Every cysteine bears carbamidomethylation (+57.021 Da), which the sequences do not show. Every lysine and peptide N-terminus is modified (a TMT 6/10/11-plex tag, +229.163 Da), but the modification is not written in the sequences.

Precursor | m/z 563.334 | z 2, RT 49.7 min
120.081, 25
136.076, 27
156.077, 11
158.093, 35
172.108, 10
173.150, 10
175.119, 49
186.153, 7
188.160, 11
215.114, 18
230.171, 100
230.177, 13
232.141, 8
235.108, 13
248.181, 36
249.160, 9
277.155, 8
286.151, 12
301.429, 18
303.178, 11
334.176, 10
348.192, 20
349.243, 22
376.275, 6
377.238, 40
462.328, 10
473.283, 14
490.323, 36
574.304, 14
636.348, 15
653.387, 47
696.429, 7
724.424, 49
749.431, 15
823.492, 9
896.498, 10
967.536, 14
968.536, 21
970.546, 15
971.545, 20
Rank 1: FIYAVAGR
Match probability: 99%
Modified residues: only the fixed ones; Chemical formula: C51[13C]4H85N12[15N]O12; Monoisotopic mass: 1124.6545 Da; Explained intensity: 74%; Backbone bonds with an ion: 7 of 7; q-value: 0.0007; Species: Mus musculus; Stretches of unproven order: none
What each peak is: imm F at 120.081 | imm Y at 136.076 | y1-NH3 at 158.093 | y1 at 175.119 | y2-NH3 at 215.114 | tag ion at 230.171 | y2 at 232.141 | int. YA at 235.108 | int. IY-CO at 249.160 | int. IY at 277.155 | y3-NH3 at 286.151 | y3 at 303.178 | int. YAV at 334.176 | int. IYA at 348.192 | a1 at 349.243 | b1 at 377.238 | a2 at 462.328 | y5 at 473.283 | b2 at 490.323 | y6 at 636.348 | b3 at 653.387 | a4 at 696.429 | b4 at 724.424 | y7 at 749.431 | b5 at 823.492

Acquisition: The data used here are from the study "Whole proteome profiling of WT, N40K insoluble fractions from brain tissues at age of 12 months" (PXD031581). The sample comes from Mus musculus. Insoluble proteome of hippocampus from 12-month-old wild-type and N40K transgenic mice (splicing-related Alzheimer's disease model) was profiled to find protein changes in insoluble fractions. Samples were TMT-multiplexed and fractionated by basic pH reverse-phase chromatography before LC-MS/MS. Enzyme: trypsin. Instrument = Q Exactive HF; fragmentation = HCD.